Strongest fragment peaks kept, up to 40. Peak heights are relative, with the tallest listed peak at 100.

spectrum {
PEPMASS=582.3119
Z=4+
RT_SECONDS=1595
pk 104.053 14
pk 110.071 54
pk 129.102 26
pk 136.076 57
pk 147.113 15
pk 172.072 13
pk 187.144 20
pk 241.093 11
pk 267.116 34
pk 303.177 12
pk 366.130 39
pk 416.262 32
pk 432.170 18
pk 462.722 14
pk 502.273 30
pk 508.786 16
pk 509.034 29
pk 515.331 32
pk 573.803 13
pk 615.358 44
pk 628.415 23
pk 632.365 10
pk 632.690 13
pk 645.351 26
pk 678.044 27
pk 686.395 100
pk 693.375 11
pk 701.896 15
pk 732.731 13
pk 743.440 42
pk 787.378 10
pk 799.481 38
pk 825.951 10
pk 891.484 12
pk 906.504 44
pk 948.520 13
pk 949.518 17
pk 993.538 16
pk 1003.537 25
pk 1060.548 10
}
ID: MYHLLEHIGTKPNVFYHVK
Probability: 99%
Modifications: none
Elemental formula: C110H164N28O26S
Mass error: +4.0 ppm
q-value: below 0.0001
Protein match: 4Fe-4S ferredoxin iron-sulfur binding domain-containing protein (Celly_1857, F0RCI3)
Species: Cellulophaga lytica
Stretches of unproven order: M1-Y2, L5-E6, G9-K11, P12-V14, F15-V18
Fragment ions: y1 147.113; y5 693.375; y8 1003.537; y8^2 502.273; y11^2 645.351; y12^2 701.896; y15^2 891.484; y16^3 632.365; y17^3 678.044; y17^4 508.786; b3 432.170; b6 787.378; b7^2 462.722; y1-H2O 129.102; y14-H2O^2 825.951; a2 267.116; imm M 104.053; imm H 110.071; imm Y 136.076; y17^4 iso1 509.034

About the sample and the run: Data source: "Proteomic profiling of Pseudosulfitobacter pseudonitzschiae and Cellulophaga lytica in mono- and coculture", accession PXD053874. Organisms in this study: Cellulophaga lytica and Pseudosulfitobacter pseudonitzschiae. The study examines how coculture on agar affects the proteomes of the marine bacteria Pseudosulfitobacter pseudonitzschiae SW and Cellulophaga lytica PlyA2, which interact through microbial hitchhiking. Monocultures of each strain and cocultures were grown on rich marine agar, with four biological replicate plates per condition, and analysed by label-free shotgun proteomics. Experimental condition: material: cells from agar colonies; medium: RMAR agar (1.2% agar). Protease: trypsin. Data were collected with HCD fragmentation on Orbitrap Exploris 480.